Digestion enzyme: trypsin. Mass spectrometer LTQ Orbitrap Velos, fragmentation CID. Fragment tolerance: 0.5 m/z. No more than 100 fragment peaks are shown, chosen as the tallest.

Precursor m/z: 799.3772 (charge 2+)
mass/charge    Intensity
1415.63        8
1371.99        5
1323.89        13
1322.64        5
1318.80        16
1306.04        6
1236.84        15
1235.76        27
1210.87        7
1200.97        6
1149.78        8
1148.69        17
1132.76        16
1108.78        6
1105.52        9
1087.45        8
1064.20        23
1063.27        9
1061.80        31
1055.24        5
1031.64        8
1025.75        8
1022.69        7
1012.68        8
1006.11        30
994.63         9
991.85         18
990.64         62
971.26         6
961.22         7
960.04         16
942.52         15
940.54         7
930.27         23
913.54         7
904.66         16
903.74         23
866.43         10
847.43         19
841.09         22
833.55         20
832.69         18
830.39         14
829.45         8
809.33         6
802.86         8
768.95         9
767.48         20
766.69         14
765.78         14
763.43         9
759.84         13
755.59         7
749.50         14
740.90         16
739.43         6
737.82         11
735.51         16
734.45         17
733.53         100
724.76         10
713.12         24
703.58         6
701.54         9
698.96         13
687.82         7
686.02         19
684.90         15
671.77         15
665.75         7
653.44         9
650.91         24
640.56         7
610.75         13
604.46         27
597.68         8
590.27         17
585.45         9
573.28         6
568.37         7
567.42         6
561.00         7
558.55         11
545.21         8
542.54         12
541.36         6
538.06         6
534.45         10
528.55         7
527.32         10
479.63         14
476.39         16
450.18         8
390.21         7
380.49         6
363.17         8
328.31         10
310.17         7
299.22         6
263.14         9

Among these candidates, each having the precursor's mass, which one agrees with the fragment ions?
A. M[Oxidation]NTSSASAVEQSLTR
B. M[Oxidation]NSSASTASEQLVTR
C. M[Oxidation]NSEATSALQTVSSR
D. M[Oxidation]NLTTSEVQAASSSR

The answer is A.

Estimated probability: 99%
Fragment assignments: 363.17: b3, 450.18: b4, 476.39: y4, 590.27: b6-H2O, 604.46: y5, 733.53: y6, 734.45: y6+i, 749.50: b8-NH3, 832.69: y7, 847.43: b9-H2O, 903.74: y8, 904.66: y8+i, 990.64: y9, 994.63: b10, 1061.80: y10, 1105.52: b11-NH3, 1148.69: y11, 1149.78: y11+i, 1235.76: y12, 1236.84: y12+i, 1318.80: y13-H2O, 1322.64: b13